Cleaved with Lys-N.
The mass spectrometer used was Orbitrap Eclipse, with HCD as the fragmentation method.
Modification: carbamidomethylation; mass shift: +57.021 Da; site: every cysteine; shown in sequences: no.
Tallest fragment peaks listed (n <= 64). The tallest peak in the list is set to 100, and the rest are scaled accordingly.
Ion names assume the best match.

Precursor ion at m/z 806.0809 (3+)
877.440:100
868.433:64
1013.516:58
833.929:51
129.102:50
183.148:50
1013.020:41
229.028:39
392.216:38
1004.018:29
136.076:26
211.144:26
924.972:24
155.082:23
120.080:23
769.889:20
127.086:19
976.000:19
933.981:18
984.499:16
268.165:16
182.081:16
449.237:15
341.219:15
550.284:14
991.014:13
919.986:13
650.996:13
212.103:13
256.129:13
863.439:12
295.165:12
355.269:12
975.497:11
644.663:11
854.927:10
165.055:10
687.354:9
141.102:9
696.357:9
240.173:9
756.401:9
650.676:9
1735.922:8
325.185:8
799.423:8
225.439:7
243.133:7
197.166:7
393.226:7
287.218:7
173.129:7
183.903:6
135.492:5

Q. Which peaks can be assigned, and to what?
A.
- 120.080: immonium F
- 127.086: GP-CO internal
- 136.076: immonium Y
- 155.082: GP internal
- 182.081: y1
- 183.148: PL-CO internal
- 211.144: PL internal
- 243.133: LE internal
- 256.129: TGP internal
- 268.165: GPL internal
- 295.165: y2
- 355.269: b3
- 392.216: y3
- 449.237: y4
- 550.284: y5
- 687.354: b12-H2O++
- 696.357: b12++
- 769.889: b13++
- 799.423: b7
- 833.929: b15++
- 868.433: b16-H2O++
- 877.440: b16++
- 924.972: b17-H2O++
- 933.981: b17++
- 975.497: b18-H2O++
- 976.000: b18-NH3++
- 984.499: b18++
- 1004.018: b19-H2O++
- 1013.020: b19++
- 1013.516: b19++ isotope

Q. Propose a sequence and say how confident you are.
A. KLLEGEETRFSTFAGSITGPLY (confidence 99%)

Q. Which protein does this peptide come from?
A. Neurofilament medium polypeptide (NEFM, P07197), residues 403 to 424.

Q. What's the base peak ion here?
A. At m/z 877.440: b16++, corresponding to the first 16 residues (KLLEGEETRFSTFAGS), charge 2+.

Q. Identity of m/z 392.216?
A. The signal at m/z 392.216 is annotated y3: the last 3 residues (PLY), charge 1+.

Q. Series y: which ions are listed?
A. y1, y2, y3, y4 and y5.